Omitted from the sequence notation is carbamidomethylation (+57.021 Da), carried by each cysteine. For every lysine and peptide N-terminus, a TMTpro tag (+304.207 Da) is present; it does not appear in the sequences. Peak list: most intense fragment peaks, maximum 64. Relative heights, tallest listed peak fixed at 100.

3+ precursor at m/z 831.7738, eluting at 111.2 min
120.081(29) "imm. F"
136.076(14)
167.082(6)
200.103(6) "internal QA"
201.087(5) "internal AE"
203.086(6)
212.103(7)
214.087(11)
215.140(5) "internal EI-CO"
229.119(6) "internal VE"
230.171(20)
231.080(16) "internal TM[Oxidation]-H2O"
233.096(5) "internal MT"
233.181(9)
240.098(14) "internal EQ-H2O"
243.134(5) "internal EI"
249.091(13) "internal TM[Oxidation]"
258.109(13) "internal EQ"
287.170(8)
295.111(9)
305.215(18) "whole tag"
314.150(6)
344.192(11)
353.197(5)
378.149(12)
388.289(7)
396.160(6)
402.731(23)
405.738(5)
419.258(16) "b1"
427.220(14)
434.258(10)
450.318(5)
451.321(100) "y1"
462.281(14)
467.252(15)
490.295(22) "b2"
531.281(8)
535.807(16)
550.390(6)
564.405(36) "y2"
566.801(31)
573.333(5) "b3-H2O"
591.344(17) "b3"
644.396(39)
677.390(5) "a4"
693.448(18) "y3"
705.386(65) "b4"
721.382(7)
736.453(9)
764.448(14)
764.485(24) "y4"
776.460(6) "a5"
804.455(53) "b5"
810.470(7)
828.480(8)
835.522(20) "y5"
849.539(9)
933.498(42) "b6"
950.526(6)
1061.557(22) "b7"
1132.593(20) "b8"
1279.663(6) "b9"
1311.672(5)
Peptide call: NATNVEQAFMTM[Oxidation]AAEIK
Confidence: low, 55%
Not ruled out: NATNVEQAFM[Oxidation]TMAAEIK [low, 40%]
These differ only in where the modification sits.
Neutral mass: 2492.300 Da

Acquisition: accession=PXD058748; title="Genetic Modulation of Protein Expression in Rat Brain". The sample was obtained from Rattus norvegicus. Sample conditions: material: whole brain. Protease: trypsin. Fragment spectra were generated by HCD and measured on Orbitrap Fusion.